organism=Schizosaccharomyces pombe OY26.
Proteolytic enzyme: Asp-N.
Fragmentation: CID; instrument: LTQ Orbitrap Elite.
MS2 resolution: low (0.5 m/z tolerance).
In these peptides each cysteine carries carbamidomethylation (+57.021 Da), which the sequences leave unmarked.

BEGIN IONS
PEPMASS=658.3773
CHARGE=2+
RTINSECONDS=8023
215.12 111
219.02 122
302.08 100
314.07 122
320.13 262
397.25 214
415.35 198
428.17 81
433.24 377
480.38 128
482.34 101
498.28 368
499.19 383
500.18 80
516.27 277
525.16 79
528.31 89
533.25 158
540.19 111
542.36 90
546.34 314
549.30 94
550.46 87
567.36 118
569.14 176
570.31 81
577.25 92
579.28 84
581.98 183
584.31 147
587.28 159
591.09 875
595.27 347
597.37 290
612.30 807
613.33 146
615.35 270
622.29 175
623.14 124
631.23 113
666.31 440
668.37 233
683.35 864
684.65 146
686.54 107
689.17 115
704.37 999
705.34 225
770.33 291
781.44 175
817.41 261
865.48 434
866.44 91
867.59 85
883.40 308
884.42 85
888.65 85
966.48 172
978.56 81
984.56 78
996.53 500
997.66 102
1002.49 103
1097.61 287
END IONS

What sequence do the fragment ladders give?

With a charge of 2+, the precursor at m/z 658.3773 amounts to 1314.740 Da as a neutral molecule.

Reading the y ions from the C-terminus, with water plus a proton (19.018) as the start:
y2 219.02: +200.00 = maybe A + E, or L/I + S, or T + V; order not shown
y3 320.13: +101.11 = T
y4 433.24: +113.11 = L/I
y5 546.34: +113.10 = L/I
y7 704.37: +158.03 = maybe A + S, or G + T; order not shown
y8 817.41: +113.04 = L/I
y10 1002.49: +185.08 = maybe A + N, or G + K/Q; order not shown
Last y ion to whole peptide (MH+): 313.26 = a gap that this step does not resolve

Stepping through the b ions from the N-terminus, beginning from a proton (1.007):
b2 215.12: +214.11 = maybe D + V, or L/I + T; order not shown
b3 314.07: +98.95 = V
b4 428.17: +114.10 = N
b5 499.19: +71.02 = A
b6 612.30: +113.11 = L/I
b7 683.35: +71.05 = A
b8 770.33: +86.98 = S
b9 883.40: +113.07 = L/I
b10 996.53: +113.13 = L/I
b11 1097.61: +101.08 = T
Last b ion to whole peptide (MH+, less water): 200.13 = maybe A + E, or L/I + S, or T + V; order not shown

Reading, N- to C-terminus: (214.11 Da)VNALASLLT(200.00 Da) (unresolved stretches are given as masses). Read L as L or I.

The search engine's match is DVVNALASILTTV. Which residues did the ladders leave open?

Gap 214.11 -> DV (214.095)
Gap 200.00 -> TV (200.116)
The peptide's calculated mass is 1314.739 Da.

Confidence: high
Identified fragments:
m/z 215.12: b2
m/z 219.02: y2
m/z 302.08: y3-H2O
m/z 314.07: b3
m/z 320.13: y3
m/z 428.17: b4
m/z 433.24: y4
m/z 499.19: b5
m/z 500.18: b5 M+1
m/z 528.31: y5-H2O
m/z 546.34: y5
m/z 584.31: a6
m/z 595.27: b6-NH3
m/z 612.30: b6
m/z 613.33: b6 M+1
m/z 615.35: y6-H2O
m/z 666.31: b7-NH3
m/z 683.35: b7
m/z 704.37: y7
m/z 705.34: y7 M+1
m/z 770.33: b8
m/z 817.41: y8
m/z 865.48: b9-H2O
m/z 883.40: b9
m/z 884.42: b9 M+1
m/z 978.56: b10-H2O
m/z 984.56: y10-H2O
m/z 996.53: b10
m/z 997.66: b10 M+1
m/z 1002.49: y10
m/z 1097.61: b11